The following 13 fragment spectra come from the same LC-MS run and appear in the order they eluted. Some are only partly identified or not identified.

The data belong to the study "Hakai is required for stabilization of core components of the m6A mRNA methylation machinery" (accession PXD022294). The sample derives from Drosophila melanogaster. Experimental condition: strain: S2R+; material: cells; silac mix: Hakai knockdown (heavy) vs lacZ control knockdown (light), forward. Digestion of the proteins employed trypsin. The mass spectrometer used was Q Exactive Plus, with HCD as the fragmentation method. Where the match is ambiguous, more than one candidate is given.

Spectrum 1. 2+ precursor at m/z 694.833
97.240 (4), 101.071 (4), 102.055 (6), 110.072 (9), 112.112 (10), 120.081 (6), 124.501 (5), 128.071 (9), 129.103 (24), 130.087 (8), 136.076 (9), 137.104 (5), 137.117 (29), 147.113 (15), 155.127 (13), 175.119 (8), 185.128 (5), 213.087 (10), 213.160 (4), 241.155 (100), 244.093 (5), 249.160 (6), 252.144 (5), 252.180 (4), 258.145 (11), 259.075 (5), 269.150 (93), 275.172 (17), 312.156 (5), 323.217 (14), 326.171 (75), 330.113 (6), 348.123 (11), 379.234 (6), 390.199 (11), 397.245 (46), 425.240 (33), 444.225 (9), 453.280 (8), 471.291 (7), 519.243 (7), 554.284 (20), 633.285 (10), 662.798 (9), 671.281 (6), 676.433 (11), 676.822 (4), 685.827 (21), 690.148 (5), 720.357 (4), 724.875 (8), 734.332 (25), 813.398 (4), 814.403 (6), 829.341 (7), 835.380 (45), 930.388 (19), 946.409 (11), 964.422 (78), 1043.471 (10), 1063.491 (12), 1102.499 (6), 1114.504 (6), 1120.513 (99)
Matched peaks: Q immonium = 101.071, E immonium = 102.055, a1 = 112.112, y1-H2O = 129.103, y1-NH3 = 130.087, y1 = 147.113, a2 = 241.155, int. NE = 244.093, y2-NH3 = 258.145, b2 = 269.150, y2 = 275.172, b3 = 326.171, y3 = 390.199, a4 = 397.245, b4 = 425.240, y4 = 519.243, b5 = 554.284, y5 = 633.285, p-H2O++ = 685.827, y6 = 734.332, y7 = 835.380, y8-H2O = 946.409, y8 = 964.422, y9 = 1063.491, y10-H2O = 1102.499, y10 = 1120.513
Top hit: [+26.0157]-LEGVETTNEDQK
Estimated confidence: 0.85
Bond coverage: 10 of 11

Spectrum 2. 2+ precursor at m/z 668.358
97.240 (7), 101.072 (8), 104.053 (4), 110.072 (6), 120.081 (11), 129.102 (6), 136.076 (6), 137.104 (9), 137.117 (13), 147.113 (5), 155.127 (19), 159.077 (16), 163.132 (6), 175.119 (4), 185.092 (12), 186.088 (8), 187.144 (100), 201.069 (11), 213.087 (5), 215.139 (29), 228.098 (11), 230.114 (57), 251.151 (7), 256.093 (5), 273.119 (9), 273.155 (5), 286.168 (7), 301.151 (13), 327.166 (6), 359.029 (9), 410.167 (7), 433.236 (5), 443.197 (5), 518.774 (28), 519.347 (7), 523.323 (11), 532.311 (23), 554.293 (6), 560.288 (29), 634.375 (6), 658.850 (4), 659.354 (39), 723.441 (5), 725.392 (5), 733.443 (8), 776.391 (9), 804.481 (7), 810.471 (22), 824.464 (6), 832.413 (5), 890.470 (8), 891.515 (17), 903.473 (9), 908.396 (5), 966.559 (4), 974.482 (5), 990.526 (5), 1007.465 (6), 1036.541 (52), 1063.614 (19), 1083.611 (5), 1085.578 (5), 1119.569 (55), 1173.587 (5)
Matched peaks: y1-H2O = 137.117, y1 = 155.127, b2 = 159.077, b3 = 230.114, a4 = 273.155, b4 = 301.151, p-H2O++ = 659.354
Top hit: TGAAPDVDINNIK[+8.0142]
Estimated confidence: 0.40

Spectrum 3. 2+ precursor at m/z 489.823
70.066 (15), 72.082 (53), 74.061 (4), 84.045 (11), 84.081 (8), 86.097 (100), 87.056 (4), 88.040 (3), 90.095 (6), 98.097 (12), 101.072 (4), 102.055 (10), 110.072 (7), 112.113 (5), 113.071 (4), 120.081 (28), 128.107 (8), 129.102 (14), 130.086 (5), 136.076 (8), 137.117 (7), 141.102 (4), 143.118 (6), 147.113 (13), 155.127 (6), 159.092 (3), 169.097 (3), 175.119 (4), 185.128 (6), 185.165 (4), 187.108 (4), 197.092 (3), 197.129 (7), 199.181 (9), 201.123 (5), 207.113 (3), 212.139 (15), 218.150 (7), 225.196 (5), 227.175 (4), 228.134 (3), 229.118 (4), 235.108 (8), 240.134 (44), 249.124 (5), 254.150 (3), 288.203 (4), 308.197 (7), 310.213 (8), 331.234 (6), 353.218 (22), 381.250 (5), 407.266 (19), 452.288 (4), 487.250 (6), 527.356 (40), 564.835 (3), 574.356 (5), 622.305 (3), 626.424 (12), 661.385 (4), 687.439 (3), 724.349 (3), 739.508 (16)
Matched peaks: P immonium = 70.066, V immonium = 72.082, K-NH3 immonium = 84.081, L/I immonium = 86.097, N immonium = 87.056, a1 = 98.097, y1-H2O = 129.102, y1-NH3 = 130.086, y1 = 147.113, int. IA = 185.128, int. VP = 197.129, y2-NH3 = 201.123, a2 = 212.139, y2 = 218.150, int. NL = 228.134, b2 = 240.134, int. LVP = 310.213, y3 = 331.234, b3 = 353.218, int. PVIA = 381.250, b4 = 452.288, y5 = 527.356, y6 = 626.424, y7 = 739.508
Top hit: [+26.0157]-VNLVPVIAK
Estimated confidence: 0.90
Bond coverage: 6 of 8

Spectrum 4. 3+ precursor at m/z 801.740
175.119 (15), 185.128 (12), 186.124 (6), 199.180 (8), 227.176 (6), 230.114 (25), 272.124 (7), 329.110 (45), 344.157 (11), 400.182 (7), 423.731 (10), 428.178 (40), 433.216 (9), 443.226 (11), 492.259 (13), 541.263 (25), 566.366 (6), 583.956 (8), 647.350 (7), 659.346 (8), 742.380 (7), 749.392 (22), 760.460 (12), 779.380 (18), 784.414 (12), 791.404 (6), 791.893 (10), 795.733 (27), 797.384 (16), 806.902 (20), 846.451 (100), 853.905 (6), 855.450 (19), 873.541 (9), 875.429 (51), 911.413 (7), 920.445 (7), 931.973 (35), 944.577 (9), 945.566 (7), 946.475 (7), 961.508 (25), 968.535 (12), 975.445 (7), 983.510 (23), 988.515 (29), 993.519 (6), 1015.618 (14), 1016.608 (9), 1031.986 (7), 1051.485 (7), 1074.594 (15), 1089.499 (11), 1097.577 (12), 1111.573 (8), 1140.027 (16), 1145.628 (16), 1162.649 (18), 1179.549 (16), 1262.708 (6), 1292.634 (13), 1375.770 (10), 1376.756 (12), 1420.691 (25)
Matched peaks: y1 = 175.119, int. IA = 185.128, int. LL-CO = 199.180, int. LL = 227.176, b3 = 329.110, a4 = 400.182, y8++ = 423.731, b4 = 428.178, y9++ = 492.259, b5 = 541.263, y13++ = 742.380, y7 = 749.392, b13++ = 779.380, b7 = 791.404, p-H2O+++ = 795.733, y14++ = 806.902, y8 = 846.451, y15++ = 875.429, b8 = 920.445, y16++ = 931.973, y9 = 983.510, y17++ = 988.515, b9 = 1051.485, y10 = 1111.573, b10 = 1179.549, b11 = 1292.634, b12 = 1420.691
Top hit: [+42.0106]-DGNVLLHEMQIQHPTASMIAR
Estimated confidence: 0.65

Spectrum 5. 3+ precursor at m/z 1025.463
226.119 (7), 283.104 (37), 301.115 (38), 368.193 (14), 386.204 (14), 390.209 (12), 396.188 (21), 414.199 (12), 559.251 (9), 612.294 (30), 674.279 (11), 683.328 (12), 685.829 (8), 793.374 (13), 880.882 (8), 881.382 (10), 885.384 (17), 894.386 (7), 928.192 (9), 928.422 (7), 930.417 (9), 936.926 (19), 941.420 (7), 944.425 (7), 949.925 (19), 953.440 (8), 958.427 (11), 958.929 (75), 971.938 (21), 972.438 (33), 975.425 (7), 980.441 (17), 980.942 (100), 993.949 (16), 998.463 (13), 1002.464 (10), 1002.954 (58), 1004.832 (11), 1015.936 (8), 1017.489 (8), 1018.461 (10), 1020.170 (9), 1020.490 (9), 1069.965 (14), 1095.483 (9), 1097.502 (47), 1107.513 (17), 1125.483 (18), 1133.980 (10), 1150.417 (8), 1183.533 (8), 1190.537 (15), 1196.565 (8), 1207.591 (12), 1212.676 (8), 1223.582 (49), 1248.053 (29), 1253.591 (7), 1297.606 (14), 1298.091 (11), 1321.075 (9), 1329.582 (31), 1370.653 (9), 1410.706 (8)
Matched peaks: b3-H2O = 283.104, b3 = 301.115, a4 = 386.204, b4-H2O = 396.188, b4 = 414.199, b5-H2O = 559.251, y10++ = 612.294, b6-H2O = 674.279, y5 = 683.328, y11++ = 685.829, y13++ = 793.374, y7 = 885.384, y15-H2O++ = 930.417, y8 = 998.463, p-H2O+++ = 1018.461, y17++ = 1069.965, y18-NH3++ = 1125.483, y19++ = 1190.537, y10 = 1223.582, y20++ = 1248.053, y21-NH3++ = 1321.075, y21++ = 1329.582, y11 = 1370.653
Top hit: EGNLYDIQNM[+15.9949]YENTFPQISDHHFDK at M+3
Estimated confidence: 0.99
Bond coverage: 11 of 24

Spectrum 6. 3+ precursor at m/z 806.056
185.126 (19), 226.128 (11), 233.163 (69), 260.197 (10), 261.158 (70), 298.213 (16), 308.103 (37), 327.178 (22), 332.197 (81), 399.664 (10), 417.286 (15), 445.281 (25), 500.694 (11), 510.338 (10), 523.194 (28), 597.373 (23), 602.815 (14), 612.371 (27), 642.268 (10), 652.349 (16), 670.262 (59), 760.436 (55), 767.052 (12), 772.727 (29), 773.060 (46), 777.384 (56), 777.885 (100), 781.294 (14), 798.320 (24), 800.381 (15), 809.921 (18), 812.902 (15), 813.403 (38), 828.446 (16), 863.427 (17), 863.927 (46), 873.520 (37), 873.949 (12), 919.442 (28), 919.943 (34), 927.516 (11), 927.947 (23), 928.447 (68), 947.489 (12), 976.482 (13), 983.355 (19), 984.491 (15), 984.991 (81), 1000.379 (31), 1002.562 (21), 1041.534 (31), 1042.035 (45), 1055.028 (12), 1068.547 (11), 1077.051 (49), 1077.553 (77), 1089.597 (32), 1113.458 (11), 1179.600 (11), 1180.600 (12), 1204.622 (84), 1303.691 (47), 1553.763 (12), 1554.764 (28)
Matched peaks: y2 = 260.197, b2 = 308.103, b6++ = 399.664, b8++ = 500.694, y4 = 510.338, b4 = 523.194, y5 = 597.373, y10++ = 602.815, a5 = 642.268, y11++ = 652.349, b5 = 670.262, y6 = 760.436, b6-NH3 = 781.294, b6 = 798.320, p-NH3+++ = 800.381, y14++ = 809.921, y7 = 873.520, y15++ = 873.949, y16++ = 947.489, b8-NH3 = 983.355, b8 = 1000.379, y8 = 1002.562, y18++ = 1055.028, y9 = 1089.597, b9 = 1113.458, y10 = 1204.622, y11 = 1303.691
Top hit: RC[+47.9847]TNFQSDIVDSEIYSHLLK
Estimated confidence: 0.85
Bond coverage: 14 of 19

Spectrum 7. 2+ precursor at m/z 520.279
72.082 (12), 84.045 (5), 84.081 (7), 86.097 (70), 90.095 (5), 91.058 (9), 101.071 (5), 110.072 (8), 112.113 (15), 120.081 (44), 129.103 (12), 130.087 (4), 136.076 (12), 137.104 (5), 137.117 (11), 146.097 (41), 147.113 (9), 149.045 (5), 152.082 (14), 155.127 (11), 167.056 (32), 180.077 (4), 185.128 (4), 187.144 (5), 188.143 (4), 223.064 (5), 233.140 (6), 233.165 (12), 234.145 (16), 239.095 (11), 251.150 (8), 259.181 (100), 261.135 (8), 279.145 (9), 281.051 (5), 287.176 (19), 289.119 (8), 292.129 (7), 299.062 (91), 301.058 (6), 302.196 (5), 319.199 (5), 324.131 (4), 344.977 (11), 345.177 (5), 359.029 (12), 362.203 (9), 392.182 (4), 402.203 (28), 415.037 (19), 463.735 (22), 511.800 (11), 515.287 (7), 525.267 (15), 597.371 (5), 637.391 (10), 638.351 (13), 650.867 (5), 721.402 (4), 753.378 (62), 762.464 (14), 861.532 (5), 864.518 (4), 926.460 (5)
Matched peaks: -
Top hit: unknown

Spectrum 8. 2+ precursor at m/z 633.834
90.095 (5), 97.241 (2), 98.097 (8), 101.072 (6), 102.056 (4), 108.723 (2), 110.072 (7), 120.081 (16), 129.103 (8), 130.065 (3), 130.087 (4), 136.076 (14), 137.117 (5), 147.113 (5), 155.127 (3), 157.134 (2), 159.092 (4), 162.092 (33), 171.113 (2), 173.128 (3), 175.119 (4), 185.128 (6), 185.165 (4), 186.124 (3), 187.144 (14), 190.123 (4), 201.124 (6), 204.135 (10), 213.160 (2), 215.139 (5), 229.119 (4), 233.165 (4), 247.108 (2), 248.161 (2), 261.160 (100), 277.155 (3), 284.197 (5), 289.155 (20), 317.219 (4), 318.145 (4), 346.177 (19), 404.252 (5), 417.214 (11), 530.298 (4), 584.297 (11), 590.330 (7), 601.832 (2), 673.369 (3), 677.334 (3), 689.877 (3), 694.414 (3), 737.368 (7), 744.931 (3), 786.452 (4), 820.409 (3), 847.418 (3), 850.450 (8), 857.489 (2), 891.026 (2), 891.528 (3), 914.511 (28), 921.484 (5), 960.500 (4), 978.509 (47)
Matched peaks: a1 = 98.097, y1-H2O = 129.103, y1-NH3 = 130.087, Y immonium = 136.076, y1 = 147.113, int. AL-CO = 157.134, W immonium = 159.092, int. LG = 171.113, int. SL-CO = 173.128, int. AL = 185.128, y2-H2O = 186.124, int. SL = 201.124, y2 = 204.135, a2 = 261.160, b2 = 289.155, y3 = 317.219, b3 = 346.177, y4 = 404.252, b4 = 417.214, b5 = 530.298, y5 = 590.330, p-CH4SO++ = 601.832, y6-CH4SO = 673.369, b6 = 677.334, y6 = 737.368, y7-CH4SO = 786.452, y7 = 850.450, y8-CH4SO = 857.489, y9-CH4SO = 914.511, y8 = 921.484, y9-H2O = 960.500, y9 = 978.509
Top hit: [+26.0157]-VYGALM[+15.9949]WSLGK
Estimated confidence: 0.50

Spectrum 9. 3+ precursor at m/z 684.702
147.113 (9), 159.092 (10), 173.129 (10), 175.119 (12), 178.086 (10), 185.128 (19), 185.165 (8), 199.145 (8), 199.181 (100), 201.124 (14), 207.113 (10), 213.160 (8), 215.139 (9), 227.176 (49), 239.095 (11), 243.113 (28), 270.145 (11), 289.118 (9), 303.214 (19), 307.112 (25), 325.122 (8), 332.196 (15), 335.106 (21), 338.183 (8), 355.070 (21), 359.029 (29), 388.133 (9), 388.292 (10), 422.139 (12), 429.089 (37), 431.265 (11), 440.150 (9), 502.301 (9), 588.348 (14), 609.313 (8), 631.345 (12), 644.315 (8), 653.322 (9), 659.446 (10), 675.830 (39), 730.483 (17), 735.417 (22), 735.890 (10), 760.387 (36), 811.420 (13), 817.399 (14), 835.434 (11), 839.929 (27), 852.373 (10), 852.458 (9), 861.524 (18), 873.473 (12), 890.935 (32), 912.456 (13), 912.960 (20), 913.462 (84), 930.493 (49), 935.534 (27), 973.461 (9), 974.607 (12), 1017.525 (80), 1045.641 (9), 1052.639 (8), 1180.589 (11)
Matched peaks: y1 = 147.113, a2 = 199.181, b2 = 227.176, y3 = 388.292, b4 = 431.265, y6 = 659.446, y7 = 730.483, y17++ = 912.456, y17++ M+1 = 912.960, y17++ M+2 = 913.462
Top hit: IIFGGGC[+125.0477]SEALM[+15.9949]ATAVLKK at M+2
Estimated confidence: 0.65

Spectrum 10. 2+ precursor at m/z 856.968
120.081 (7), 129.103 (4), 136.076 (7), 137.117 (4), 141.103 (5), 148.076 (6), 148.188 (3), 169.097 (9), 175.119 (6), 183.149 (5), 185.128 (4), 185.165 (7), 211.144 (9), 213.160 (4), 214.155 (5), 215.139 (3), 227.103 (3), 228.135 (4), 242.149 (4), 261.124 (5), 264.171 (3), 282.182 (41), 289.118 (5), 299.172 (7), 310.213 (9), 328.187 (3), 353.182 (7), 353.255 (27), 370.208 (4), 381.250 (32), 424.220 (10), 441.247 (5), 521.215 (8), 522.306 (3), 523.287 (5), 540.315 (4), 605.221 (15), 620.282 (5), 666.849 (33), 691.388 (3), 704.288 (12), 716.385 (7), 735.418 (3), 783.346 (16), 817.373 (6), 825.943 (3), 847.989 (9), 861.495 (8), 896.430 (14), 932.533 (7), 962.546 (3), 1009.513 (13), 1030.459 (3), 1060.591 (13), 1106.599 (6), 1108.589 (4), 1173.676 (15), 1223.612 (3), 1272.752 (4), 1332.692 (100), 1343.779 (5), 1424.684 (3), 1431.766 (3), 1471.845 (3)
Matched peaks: F immonium = 120.081, a2 = 141.103, b2 = 169.097, y1 = 175.119, int. PL-CO = 183.149, int. LV-CO = 185.165, int. PL = 211.144, int. LV = 213.160, int. PQ[+0.9840] = 227.103, int. QV = 228.135, b3-H2O = 264.171, b3 = 282.182, int. PLV = 310.213, a4 = 353.255, b4 = 381.250, int. QVVN = 441.247, y4 = 522.306, y12++ = 666.849, y13++ = 716.385, y6 = 735.418, y8 = 962.546, y10 = 1106.599, y12 = 1332.692, y13 = 1431.766
Top hit: APLVPQ[+0.9840]GSQVVNSLFR
Estimated confidence: 0.98
Bond coverage: 8 of 15

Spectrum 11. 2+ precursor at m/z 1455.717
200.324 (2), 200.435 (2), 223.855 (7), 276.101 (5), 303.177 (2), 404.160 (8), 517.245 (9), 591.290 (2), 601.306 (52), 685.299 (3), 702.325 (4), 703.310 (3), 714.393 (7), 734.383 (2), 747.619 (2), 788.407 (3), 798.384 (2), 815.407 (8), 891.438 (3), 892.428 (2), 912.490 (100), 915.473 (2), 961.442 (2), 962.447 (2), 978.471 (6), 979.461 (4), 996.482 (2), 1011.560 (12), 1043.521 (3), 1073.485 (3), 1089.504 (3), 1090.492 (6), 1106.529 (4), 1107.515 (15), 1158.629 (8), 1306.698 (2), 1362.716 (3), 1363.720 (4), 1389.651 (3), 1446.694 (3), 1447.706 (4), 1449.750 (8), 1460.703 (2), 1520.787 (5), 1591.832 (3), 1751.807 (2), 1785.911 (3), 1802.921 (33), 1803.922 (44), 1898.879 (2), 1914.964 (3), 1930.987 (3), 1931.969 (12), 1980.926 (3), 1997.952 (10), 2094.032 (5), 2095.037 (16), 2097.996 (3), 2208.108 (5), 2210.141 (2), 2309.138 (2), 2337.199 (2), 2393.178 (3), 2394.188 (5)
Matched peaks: b2 = 276.101, y2 = 303.177, b3 = 404.160, b4 = 517.245, y5 = 601.306, b6-NH3 = 685.299, b6 = 702.325, y6 = 714.393, b7-NH3 = 798.384, b7 = 815.407, y8 = 912.490, b8-NH3 = 961.442, b8-NH3 M+1 = 962.447, b8 = 978.471, y9 = 1011.560, b9-CH4SO = 1043.521, b9-H2O = 1089.504, b9-NH3 = 1090.492, b9 = 1107.515, y10 = 1158.629, y12 = 1362.716, y12 M+1 = 1363.720, b12 = 1389.651, p-NH3++ = 1446.694, y13 = 1449.750, y14 = 1520.787, y15 = 1591.832, b16 = 1751.807, y17 = 1802.921, y17 M+1 = 1803.922, b17 = 1898.879, y18 = 1931.969, b18-NH3 = 1980.926, b18 = 1997.952, y20 = 2208.108, b21 = 2309.138, y22 = 2393.178, y22 M+1 = 2394.188
Top hit: M[+15.9949]QQLGQIYQ[+0.9840]PNAASGFFVPTLPSNQR at M+1
Estimated confidence: 0.80
Not ruled out: M[+15.9949]QQLGQIYQPN[+0.9840]AASGFFVPTLPSNQR at M+1 (0.10)

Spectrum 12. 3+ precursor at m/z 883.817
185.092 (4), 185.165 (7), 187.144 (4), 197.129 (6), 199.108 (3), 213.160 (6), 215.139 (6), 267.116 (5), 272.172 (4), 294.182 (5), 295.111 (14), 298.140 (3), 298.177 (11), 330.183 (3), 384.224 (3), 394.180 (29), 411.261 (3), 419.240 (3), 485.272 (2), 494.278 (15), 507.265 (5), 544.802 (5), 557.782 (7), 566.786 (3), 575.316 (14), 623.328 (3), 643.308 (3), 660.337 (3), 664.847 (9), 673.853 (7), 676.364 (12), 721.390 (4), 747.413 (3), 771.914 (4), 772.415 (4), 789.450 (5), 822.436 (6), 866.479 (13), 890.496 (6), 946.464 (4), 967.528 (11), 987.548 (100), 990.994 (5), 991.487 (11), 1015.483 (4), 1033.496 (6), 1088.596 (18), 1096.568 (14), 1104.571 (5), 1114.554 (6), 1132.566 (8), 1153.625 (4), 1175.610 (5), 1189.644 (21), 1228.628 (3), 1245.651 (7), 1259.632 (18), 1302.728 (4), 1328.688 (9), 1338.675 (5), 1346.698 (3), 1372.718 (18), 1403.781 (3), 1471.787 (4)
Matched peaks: a2 = 185.165, int. LT-CO = 187.144, int. LT-H2O = 197.129, int. TP = 199.108, b2 = 213.160, int. LT = 215.139, b4 = 384.224, y9-H2O++ = 485.272, y9++ = 494.278, y10++ = 544.802, y5 = 575.316, b6-NH3 = 643.308, b6 = 660.337, y6 = 676.364, y7-NH3 = 772.415, y7 = 789.450, y8 = 890.496, b9 = 946.464, y9 = 987.548, b10-H2O = 1015.483, b10 = 1033.496, y10 = 1088.596, a11 = 1104.571, b11-H2O = 1114.554, b11 = 1132.566, y11 = 1189.644, b12-NH3 = 1228.628, b12 = 1245.651, y12 = 1302.728, b13-H2O = 1328.688, b13 = 1346.698, y13 = 1403.781
Top hit: VLGNFETGQSVLTLTTPTLTPTTTR at M+1
Estimated confidence: 0.99
Bond coverage: 15 of 24

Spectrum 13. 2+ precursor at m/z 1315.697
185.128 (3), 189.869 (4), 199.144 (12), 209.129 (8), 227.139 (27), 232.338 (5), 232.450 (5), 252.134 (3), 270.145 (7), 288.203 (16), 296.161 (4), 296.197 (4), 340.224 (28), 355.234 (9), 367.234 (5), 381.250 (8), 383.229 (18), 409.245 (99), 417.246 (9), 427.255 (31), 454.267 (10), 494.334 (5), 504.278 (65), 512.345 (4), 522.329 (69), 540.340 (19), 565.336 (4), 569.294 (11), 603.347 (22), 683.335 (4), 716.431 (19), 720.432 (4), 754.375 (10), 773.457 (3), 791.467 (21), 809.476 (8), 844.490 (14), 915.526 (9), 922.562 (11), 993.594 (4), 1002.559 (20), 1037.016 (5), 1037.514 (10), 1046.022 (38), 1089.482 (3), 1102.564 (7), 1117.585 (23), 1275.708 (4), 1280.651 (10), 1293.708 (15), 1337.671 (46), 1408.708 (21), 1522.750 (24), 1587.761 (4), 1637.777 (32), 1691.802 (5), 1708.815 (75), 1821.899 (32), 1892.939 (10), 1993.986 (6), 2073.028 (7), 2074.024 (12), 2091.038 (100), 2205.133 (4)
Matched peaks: int. AI = 185.128, a2 = 199.144, b2-H2O = 209.129, b2 = 227.139, int. PTA-H2O = 252.134, int. PTA = 270.145, y2 = 288.203, b3 = 340.224, int. LPTA = 383.229, b4-H2O = 409.245, y3 = 417.246, b4 = 427.255, int. PTAIA = 454.267, y4 = 504.278, a5 = 512.345, b5-H2O = 522.329, b5 = 540.340, int. PTAIAD = 569.294, y5 = 603.347, y6 = 716.431, b7-H2O = 720.432, b8-H2O = 791.467, b8 = 809.476, y7 = 844.490, y8 = 915.526, b9 = 922.562, b10 = 993.594, y9 = 1002.559, y20-H2O++ = 1037.016, y20-NH3++ = 1037.514, y20++ = 1046.022, y21++ = 1102.564, y10 = 1117.585, y11 = 1280.651, b13 = 1293.708, y12 = 1337.671, y13 = 1408.708, y14 = 1522.750, y15 = 1637.777, y16-NH3 = 1691.802, y16 = 1708.815, y17 = 1821.899, y18 = 1892.939, y19 = 1993.986, y20-H2O = 2073.028, y20-NH3 = 2074.024, y20 = 2091.038
Top hit: [+42.0106]-ALLSLPTAIADNAGYDSAQLVSELR
Estimated confidence: 0.85
Bond coverage: 22 of 24